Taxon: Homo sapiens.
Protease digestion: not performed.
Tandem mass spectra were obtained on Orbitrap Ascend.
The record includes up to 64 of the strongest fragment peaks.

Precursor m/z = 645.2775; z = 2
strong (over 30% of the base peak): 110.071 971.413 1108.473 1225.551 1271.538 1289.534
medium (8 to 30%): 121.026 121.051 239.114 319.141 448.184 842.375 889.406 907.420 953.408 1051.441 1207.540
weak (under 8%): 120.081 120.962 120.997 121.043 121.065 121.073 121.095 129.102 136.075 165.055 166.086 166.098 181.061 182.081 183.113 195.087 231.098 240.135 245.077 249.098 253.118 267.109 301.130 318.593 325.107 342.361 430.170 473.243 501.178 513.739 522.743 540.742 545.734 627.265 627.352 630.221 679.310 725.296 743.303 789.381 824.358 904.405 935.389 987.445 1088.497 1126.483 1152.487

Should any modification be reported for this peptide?
Yes, modified as follows: oxidation on M3.

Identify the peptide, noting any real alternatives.
1. HTM(ox)DELVEHY, high, 99%

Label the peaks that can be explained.
* 110.071 = H immonium
* 136.075 = Y immonium
* 182.081 = y1
* 239.114 = b2
* 301.130 = y2-18
* 319.141 = y2
* 430.170 = y3-18
* 448.184 = y3
* 501.178 = b4
* 545.734 = b9-18^2
* 630.221 = b5
* 679.310 = b6-64
* 725.296 = b6-18
* 743.303 = b6
* 789.381 = y6
* 824.358 = b7-18
* 842.375 = b7
* 904.405 = y7
* 907.420 = b8-64
* 953.408 = b8-18
* 971.413 = b8
* 987.445 = y8-64
* 1051.441 = y8
* 1088.497 = y9-64
* 1108.473 = b9
* 1152.487 = y9

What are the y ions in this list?
y1, y2, y3, y6, y7, y8 and y9.